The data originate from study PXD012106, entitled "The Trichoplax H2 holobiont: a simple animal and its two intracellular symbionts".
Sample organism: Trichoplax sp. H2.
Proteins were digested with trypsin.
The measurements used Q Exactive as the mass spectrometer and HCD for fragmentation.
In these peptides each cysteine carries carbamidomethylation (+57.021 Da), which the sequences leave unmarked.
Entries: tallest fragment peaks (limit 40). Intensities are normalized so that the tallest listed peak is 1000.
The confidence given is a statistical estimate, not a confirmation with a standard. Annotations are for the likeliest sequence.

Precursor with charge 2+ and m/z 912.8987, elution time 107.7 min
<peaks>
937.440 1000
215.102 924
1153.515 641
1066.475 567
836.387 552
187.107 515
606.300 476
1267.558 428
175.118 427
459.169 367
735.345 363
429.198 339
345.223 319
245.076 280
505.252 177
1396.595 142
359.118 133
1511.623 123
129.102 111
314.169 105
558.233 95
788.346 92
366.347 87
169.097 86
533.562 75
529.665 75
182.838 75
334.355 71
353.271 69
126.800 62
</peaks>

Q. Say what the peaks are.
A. 175.118 y1 +R, 345.223 y3 +GI, 505.252 y4 +C, 606.300 y5 +T, 735.345 y6 +E, 836.387 y7 +T, 937.440 y8 +T, 1066.475 y9 +E, 1153.515 y10 +S, 1267.558 y11 +N, 1396.595 y12 +E, 1511.623 y13 +D, 215.102 b2 +VD, 314.169 b3 +V, 429.198 b4 +D, 558.233 b5 +E, 187.107 a2, 245.076 int(DE), 359.118 int(DEN), 459.169 int(DVDE)

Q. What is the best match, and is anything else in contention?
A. VDVDENSETTETCGIR - 0.99

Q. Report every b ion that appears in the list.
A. b2, b3, b4 and b5.

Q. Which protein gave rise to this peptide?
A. Thioredoxin (TRIADDRAFT_62226, B3SD68, Trichoplax adhaerens), residues 60 to 75.

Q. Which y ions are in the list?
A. y1, y3, y4, y5, y6, y7, y8, y9, y10, y11, y12 and y13.